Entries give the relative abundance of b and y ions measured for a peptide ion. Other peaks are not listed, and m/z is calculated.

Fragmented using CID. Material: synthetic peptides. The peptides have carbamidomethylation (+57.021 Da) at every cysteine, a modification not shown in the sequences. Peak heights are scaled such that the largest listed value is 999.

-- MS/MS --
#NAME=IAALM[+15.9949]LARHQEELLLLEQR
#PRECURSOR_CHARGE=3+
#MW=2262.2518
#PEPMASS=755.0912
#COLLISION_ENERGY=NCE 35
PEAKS
    216.614(1) y3²⁺
    256.166(54) b3
    273.156(9) y4²⁺
    303.178(188) y2
    369.250(64) b4
    386.240(26) y6²⁺
    432.220(217) y3
    497.287(82) b9²⁺
    507.303(82) y8²⁺
    516.285(103) b5
    545.304(435) y4
    561.316(255) b10²⁺
    625.837(287) b11²⁺
    629.369(219) b6
    658.388(782) y5
    690.359(999) b12²⁺
    700.406(277) b7
    704.383(305) y11²⁺
    746.901(719) b13²⁺
    771.472(497) y6
    782.434(273) y12²⁺
    803.443(848) b14²⁺
    817.952(235) y13²⁺
    856.507(175) b8
    859.985(597) b15²⁺
    874.494(448) y14²⁺
    884.556(396) y7
    916.527(549) b16²⁺
    948.012(386) y15²⁺
    981.048(311) b17²⁺
    993.566(338) b9
    1004.554(476) y16²⁺
    1013.599(340) y8
    1040.073(354) y17²⁺
    1045.077(192) b18²⁺
    1075.591(221) y18²⁺
    1121.625(69) b10
    1142.642(142) y9
    1250.667(35) b11
    1270.700(47) y10
    1379.710(22) b12
    1407.759(16) y11
    1605.878(3) b14

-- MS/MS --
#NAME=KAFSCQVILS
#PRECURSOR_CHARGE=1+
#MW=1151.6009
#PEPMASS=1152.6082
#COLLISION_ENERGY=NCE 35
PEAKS
    332.218(1) y3
    347.208(3) b3
    431.286(1) y4
    434.240(4) b4
    559.345(8) y5
    594.270(33) b5
    719.376(4) y6
    722.329(53) b6
    806.408(33) y7
    821.397(277) b7
    934.482(605) b8
    953.476(5) y8
    1024.513(6) y9
    1047.566(999) b9

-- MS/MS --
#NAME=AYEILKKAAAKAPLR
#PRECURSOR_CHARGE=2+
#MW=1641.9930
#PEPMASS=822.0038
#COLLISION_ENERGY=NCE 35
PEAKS
    235.108(26) b2
    288.203(3) y2
    364.150(198) b3
    385.256(122) y3
    399.253(20) y8²⁺
    456.293(267) y4
    459.276(15) b8²⁺
    463.301(24) y9²⁺
    477.234(209) b4
    527.348(55) y10²⁺
    530.313(3) b10²⁺
    583.890(55) y11²⁺
    584.388(237) y5
    590.318(102) b5
    594.361(3) b11²⁺
    640.432(200) y12²⁺
    655.425(253) y6
    678.406(5) b13²⁺
    704.954(105) y13²⁺
    718.413(15) b6
    726.462(413) y7
    734.948(8) b14²⁺
    786.485(9) y14²⁺
    797.499(732) y8
    846.508(122) b7
    917.545(149) b8
    925.594(999) y9
    988.583(127) b9
    1053.689(446) y10
    1059.620(135) b10
    1166.773(204) y11
    1187.715(144) b11
    1258.752(96) b12
    1279.857(24) y12
    1355.805(3) b13
    1408.900(9) y13
    1468.889(30) b14

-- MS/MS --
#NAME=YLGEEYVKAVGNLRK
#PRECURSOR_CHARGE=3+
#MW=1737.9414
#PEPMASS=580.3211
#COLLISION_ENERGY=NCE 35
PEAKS
    277.155(796) b2
    294.185(37) y5²⁺
    303.214(18) y2
    334.176(70) b3
    343.719(26) y6²⁺
    379.238(53) y7²⁺
    416.298(38) y3
    443.285(220) y8²⁺
    463.219(103) b4
    491.748(17) b8²⁺
    492.819(100) y9²⁺
    527.266(104) b9²⁺
    530.341(97) y4
    574.351(2) y10²⁺
    587.362(407) y5
    592.261(34) b5
    605.311(50) b11²⁺
    638.872(579) y11²⁺
    662.333(41) b12²⁺
    686.431(137) y6
    703.394(284) y12²⁺
    718.875(120) b13²⁺
    731.904(124) y13²⁺
    755.325(37) b6
    757.468(178) y7
    788.446(999) y14²⁺
    796.925(198) b14²⁺
    854.393(52) b7
    885.563(78) y8
    982.488(28) b8
    984.631(15) y9
    1053.525(60) b9
    1147.695(1) y10
    1152.594(10) b10
    1209.615(2) b11
    1276.737(1) y11
    1323.658(1) b12

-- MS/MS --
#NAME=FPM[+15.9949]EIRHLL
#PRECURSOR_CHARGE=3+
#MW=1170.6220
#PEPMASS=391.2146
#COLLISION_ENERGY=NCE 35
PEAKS
    132.102(32) y1
    191.626(1) y3²⁺
    245.128(69) b2
    245.186(69) y2
    269.677(12) y4²⁺
    326.219(287) y5²⁺
    382.245(309) y3
    392.164(1) b3
    395.699(1) b6²⁺
    464.229(356) b7²⁺
    464.258(356) y7²⁺
    512.784(999) y8²⁺
    520.771(302) b8²⁺
    521.206(302) b4
    538.346(22) y4
    634.291(3) b5
    651.430(30) y5
    780.473(5) y6
    790.392(1) b6
    927.451(5) b7
    927.508(5) y7

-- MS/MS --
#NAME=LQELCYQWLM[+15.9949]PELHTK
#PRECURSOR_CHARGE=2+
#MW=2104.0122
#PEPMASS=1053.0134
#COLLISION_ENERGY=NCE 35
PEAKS
    371.193(81) b3
    385.219(143) y3
    484.277(73) b4
    498.303(116) y4
    627.346(32) y5
    644.307(45) b5
    724.399(999) y6
    731.363(18) y11²⁺
    807.371(234) b6
    811.379(27) y12²⁺
    867.921(65) y13²⁺
    871.434(508) y7
    929.437(24) b14²⁺
    932.442(117) y14²⁺
    935.429(114) b7
    979.961(68) b15²⁺
    984.518(376) y8
    996.471(82) y15²⁺
    1121.508(135) b8
    1170.598(508) y9
    1234.593(207) b9
    1298.656(128) y10
    1381.628(348) b10
    1461.719(180) y11
    1607.723(27) b12
    1621.750(189) y12
    1720.807(56) b13
    1734.834(27) y13
    1857.866(40) b14
    1863.877(18) y14
    1958.914(9) b15

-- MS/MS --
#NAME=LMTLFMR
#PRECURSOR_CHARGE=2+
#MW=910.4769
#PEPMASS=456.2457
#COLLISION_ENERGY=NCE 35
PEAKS
    175.119(48) y1
    245.132(264) b2
    283.660(1) y4²⁺
    306.159(38) y2
    334.183(20) y5²⁺
    346.180(80) b3
    399.704(31) y6²⁺
    453.228(5) y3
    459.264(1) b4
    566.312(101) y4
    606.332(17) b5
    667.360(999) y5
    737.372(23) b6
    798.400(39) y6

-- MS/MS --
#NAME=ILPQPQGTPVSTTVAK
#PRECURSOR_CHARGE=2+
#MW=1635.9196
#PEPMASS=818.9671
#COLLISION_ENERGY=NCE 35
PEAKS
    317.218(1) y3
    324.228(1) b3
    401.737(1) y8²⁺
    418.266(1) y4
    452.261(11) y9²⁺
    452.287(11) b4
    519.314(1) y5
    544.801(1) y11²⁺
    549.340(1) b5
    593.327(111) y12²⁺
    606.346(4) y6
    657.357(3) y13²⁺
    677.398(3) b6
    705.883(999) y14²⁺
    734.420(3) b7
    762.425(18) y15²⁺
    802.467(25) y8
    835.467(6) b8
    903.515(6) y9
    932.520(1) b9
    960.536(13) y10
    1031.588(3) b10
    1088.595(3) y11
    1118.620(1) b11
    1185.647(217) y12
    1219.668(1) b12
    1313.706(3) y13
    1320.716(1) b13
    1410.759(11) y14
    1419.784(2) b14
    1490.821(2) b15

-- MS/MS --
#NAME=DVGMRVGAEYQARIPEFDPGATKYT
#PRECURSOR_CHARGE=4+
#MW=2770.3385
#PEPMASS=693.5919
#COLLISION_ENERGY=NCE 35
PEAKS
    215.103(16) b2
    256.639(1) y4²⁺
    272.124(3) b3
    280.136(1) b5²⁺
    283.129(17) y2
    292.158(4) y5²⁺
    320.669(1) y6²⁺
    329.671(1) b6²⁺
    358.181(4) b7²⁺
    369.195(573) y7²⁺
    403.165(2) b4
    411.224(10) y3
    426.709(54) y8²⁺
    458.221(9) b9²⁺
    478.570(1) b13³⁺
    498.924(1) y13³⁺
    500.243(8) y9²⁺
    512.271(42) y4
    516.265(5) b14³⁺
    522.603(4) y14³⁺
    539.753(21) b10²⁺
    548.616(7) b15³⁺
    559.266(7) b5
    564.764(2) y10²⁺
    565.290(12) y15³⁺
    583.309(30) y5
    591.630(17) b16³⁺
    603.782(35) b11²⁺
    613.290(58) y11²⁺
    619.644(18) y16³⁺
    639.301(32) b12²⁺
    640.330(105) y6
    640.653(105) b17³⁺
    658.334(18) b6
    669.832(17) y12²⁺
    678.995(41) b18³⁺
    686.337(1) y18³⁺
    705.344(4) y19³⁺
    711.346(43) b19³⁺
    715.356(4) b7
    717.351(64) b13²⁺
    737.383(263) y7
    738.367(116) y20³⁺
    747.883(21) y13²⁺
    754.032(57) b21³⁺
    773.893(393) b14²⁺
    783.402(51) y14²⁺
    786.393(10) b8
    787.715(42) b22³⁺
    790.401(18) y21³⁺
    822.420(4) b15²⁺
    830.413(85) b23³⁺
    834.081(22) y22³⁺
    847.431(85) y15²⁺
    852.410(17) y8
    853.088(500) y23³⁺
    884.767(255) b24³⁺
    886.941(169) b16²⁺
    915.435(26) b9
    928.963(18) y16²⁺
    960.475(160) b17²⁺
    993.484(8) y17²⁺
    999.478(3) y9
    1017.989(999) b18²⁺
    1029.002(3) y18²⁺
    1057.513(2) y19²⁺
    1066.515(2) b19²⁺
    1078.499(4) b10
    1095.026(12) b20²⁺
    1128.521(2) y10
    1130.544(13) b21²⁺
    1181.068(22) b22²⁺
    1185.098(1) y21²⁺
    1206.557(1) b11
    1225.573(1) y11
    1245.116(8) b23²⁺
    1250.618(1) y22²⁺
    1277.594(1) b12
    1328.663(1) y24²⁺
    1338.658(1) y12

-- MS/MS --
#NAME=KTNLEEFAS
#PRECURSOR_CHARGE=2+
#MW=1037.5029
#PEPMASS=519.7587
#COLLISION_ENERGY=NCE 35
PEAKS
    177.087(59) y2
    229.142(3) b4²⁺
    230.150(6) b2
    324.155(61) y3
    344.193(14) b3
    358.185(2) b6²⁺
    431.719(118) b7²⁺
    453.198(286) y4
    457.277(186) b4
    467.237(999) b8²⁺
    582.241(128) y5
    586.320(182) b5
    695.325(16) y6
    715.362(181) b6
    809.368(17) y7
    862.430(396) b7
    910.415(5) y8
    933.468(698) b8